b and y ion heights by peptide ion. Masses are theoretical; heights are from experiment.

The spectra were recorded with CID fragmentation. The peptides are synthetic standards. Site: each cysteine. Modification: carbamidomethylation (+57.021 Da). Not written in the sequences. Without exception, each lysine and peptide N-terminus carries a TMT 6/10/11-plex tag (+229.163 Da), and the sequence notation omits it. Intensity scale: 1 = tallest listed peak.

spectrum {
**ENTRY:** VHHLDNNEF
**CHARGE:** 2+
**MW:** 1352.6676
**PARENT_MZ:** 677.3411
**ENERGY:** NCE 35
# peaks
594.8016 / 1.00 b8²⁺ | 530.2803 / 0.32 b7²⁺ | 603.3564 / 0.31 b3 | 716.4405 / 0.28 b4 | 466.2975 / 0.22 b2 | 831.4675 / 0.22 b5
473.2588 / 0.18 b6²⁺ | 888.3846 / 0.13 y7 | 329.2386 / 0.08 b1 | 416.2374 / 0.07 b5²⁺ | 638.2416 / 0.06 y5 | 751.3257 / 0.06 y6
945.5104 / 0.06 b6 | 358.7239 / 0.05 b4²⁺ | 523.2147 / 0.04 y4 | 1025.4435 / 0.04 y8 | 1059.5533 / 0.02 b7 | 409.1718 / 0.01 y3
}

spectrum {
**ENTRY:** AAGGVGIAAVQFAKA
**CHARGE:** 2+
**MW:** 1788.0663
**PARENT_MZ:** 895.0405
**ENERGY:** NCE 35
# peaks
850.5166 / 1.00 b14²⁺ | 1034.6196 / 0.44 y8 | 755.4613 / 0.41 b7 | 793.4769 / 0.40 y5 | 826.4984 / 0.37 b8 | 1204.7251 / 0.35 y10
642.3773 / 0.32 b6 | 963.5825 / 0.24 y7 | 486.2874 / 0.22 b4 | 585.3558 / 0.22 b5 | 665.4184 / 0.22 y4 | 996.6039 / 0.22 b10
1124.6625 / 0.16 b11 | 447.3128 / 0.13 y2 | 518.3500 / 0.13 y3 | 1417.8364 / 0.13 y13 | 1271.7310 / 0.12 b12 | 897.5355 / 0.11 b9
1342.7681 / 0.11 b13 | 1488.8735 / 0.11 y14 | 429.2659 / 0.10 b3 | 680.9111 / 0.10 y12²⁺ | 372.2444 / 0.09 b2 | 1147.7036 / 0.09 y9
301.2073 / 0.08 b1 | 1360.8149 / 0.08 y12 | 709.4219 / 0.05 y13²⁺ | 744.9404 / 0.05 y14²⁺ | 1303.7936 / 0.05 y11 | 517.8134 / 0.02 y8²⁺
574.3555 / 0.02 y9²⁺ | 652.4004 / 0.02 y11²⁺ | 482.2949 / 0.01 y7²⁺ | 602.8662 / 0.01 y10²⁺
}

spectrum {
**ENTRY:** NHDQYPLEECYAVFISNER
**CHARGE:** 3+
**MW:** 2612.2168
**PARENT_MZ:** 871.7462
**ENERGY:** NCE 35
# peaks
839.8721 / 1.00 b11²⁺ | 924.9249 / 0.82 b13²⁺ | 765.3890 / 0.80 y6 | 998.4590 / 0.50 b14²⁺ | 887.4209 / 0.39 b5 | 758.3404 / 0.36 b10²⁺
1055.0011 / 0.33 b15²⁺ | 505.2365 / 0.32 y4 | 875.3906 / 0.32 b12²⁺ | 678.3251 / 0.28 b9²⁺ | 935.4945 / 0.28 y8 | 1098.5579 / 0.28 y9
618.3206 / 0.26 y5 | 864.4574 / 0.14 y7 | 613.8038 / 0.13 b8²⁺ | 724.3575 / 0.13 b4 | 596.2990 / 0.12 b3 | 984.4736 / 0.12 b6
1220.0598 / 0.12 b18²⁺ | 815.3825 / 0.11 y13²⁺ | 1258.5885 / 0.09 y10 | 444.2141 / 0.08 b5²⁺ | 694.3192 / 0.08 y11²⁺ | 1097.5577 / 0.08 b7
418.2045 / 0.07 y3 | 468.2509 / 0.07 y8²⁺ | 492.7405 / 0.07 b6²⁺ | 629.7979 / 0.07 y10²⁺ | 1009.4698 / 0.07 y16²⁺ | 1226.6003 / 0.07 b8
1387.6311 / 0.07 y11 | 549.2825 / 0.05 b7²⁺ | 863.9089 / 0.05 y14²⁺ | 945.4406 / 0.05 y15²⁺ | 1155.5386 / 0.05 b17²⁺ | 362.6824 / 0.04 b4²⁺
1135.5128 / 0.04 y18²⁺ | 1355.6429 / 0.04 b9 | 309.6639 / 0.03 y5²⁺ | 344.2131 / 0.03 b1 | 1516.6737 / 0.03 y12 | 383.1981 / 0.01 y6²⁺
481.2720 / 0.01 b2 | 1066.9833 / 0.01 y17²⁺ | 1726.8105 / 0.01 y14
}

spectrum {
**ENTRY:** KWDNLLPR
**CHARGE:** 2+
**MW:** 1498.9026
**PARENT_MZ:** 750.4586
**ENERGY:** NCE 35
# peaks
612.3828 / 1.00 y5 | 888.5344 / 0.98 b3 | 558.3343 / 0.25 b5²⁺ | 614.8763 / 0.22 b6²⁺ | 1228.7454 / 0.18 b6 | 587.4281 / 0.13 b1
913.4890 / 0.12 y7 | 501.7923 / 0.09 b4²⁺ | 1115.6614 / 0.08 b5 | 663.4027 / 0.06 b7²⁺ | 272.1717 / 0.05 y2 | 727.4097 / 0.05 y6
1002.5773 / 0.05 b4 | 1325.7982 / 0.04 b7 | 498.3398 / 0.03 y4 | 773.5074 / 0.03 b2 | 385.2558 / 0.02 y3
}

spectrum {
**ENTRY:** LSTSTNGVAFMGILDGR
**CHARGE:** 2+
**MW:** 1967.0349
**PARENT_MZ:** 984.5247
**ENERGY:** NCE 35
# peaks
890.4781 / 1.00 b7 | 1060.5836 / 1.00 b9 | 343.2543 / 0.81 b1 | 833.4566 / 0.74 b6 | 908.4658 / 0.67 y8 | 630.3569 / 0.63 y6
761.3975 / 0.63 y7 | 531.3340 / 0.56 b3 | 1207.6520 / 0.52 b10 | 1736.9091 / 0.48 b15 | 430.2863 / 0.44 b2 | 618.3660 / 0.44 b4
989.5465 / 0.44 b8 | 1135.5929 / 0.41 y11 | 719.4137 / 0.37 b5 | 1338.6925 / 0.37 b11 | 1350.6835 / 0.37 y13 | 1625.7952 / 0.33 y16
1249.6357 / 0.30 y12 | 1437.7155 / 0.26 y14 | 813.4012 / 0.22 y16²⁺ | 454.7366 / 0.19 y8²⁺ | 460.2514 / 0.19 y4 | 675.8453 / 0.19 y13²⁺
573.3355 / 0.15 y5 | 1395.7140 / 0.15 b12 | 1508.7980 / 0.15 b13 | 1538.7632 / 0.15 y15 | 1793.9305 / 0.15 b16 | 347.1674 / 0.11 y3
1078.5714 / 0.11 y10 | 490.2551 / 0.07 y9²⁺ | 568.3000 / 0.07 y11²⁺ | 625.3215 / 0.07 y12²⁺ | 769.8852 / 0.04 y15²⁺ | 1621.8821 / 0.04 b14
}

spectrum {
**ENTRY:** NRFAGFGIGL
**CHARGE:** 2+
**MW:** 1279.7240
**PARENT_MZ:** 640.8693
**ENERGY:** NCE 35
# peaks
546.8112 / 1.00 b8²⁺ | 575.3220 / 0.70 b9²⁺ | 490.2692 / 0.69 b7²⁺ | 979.5311 / 0.28 b7 | 461.7585 / 0.14 b6²⁺ | 922.5096 / 0.10 b6
1092.6152 / 0.09 b8 | 500.3142 / 0.07 b2 | 718.4198 / 0.07 b4 | 937.5254 / 0.06 y9 | 388.2242 / 0.05 b5²⁺ | 775.4412 / 0.05 b5
344.2131 / 0.04 b1 | 359.2289 / 0.04 y4 | 1149.6366 / 0.03 b9 | 189.1234 / 0.02 y2 | 302.2074 / 0.01 y3 | 506.2973 / 0.01 y5
563.3188 / 0.01 y6 | 647.3827 / 0.01 b3 | 781.4243 / 0.01 y8
}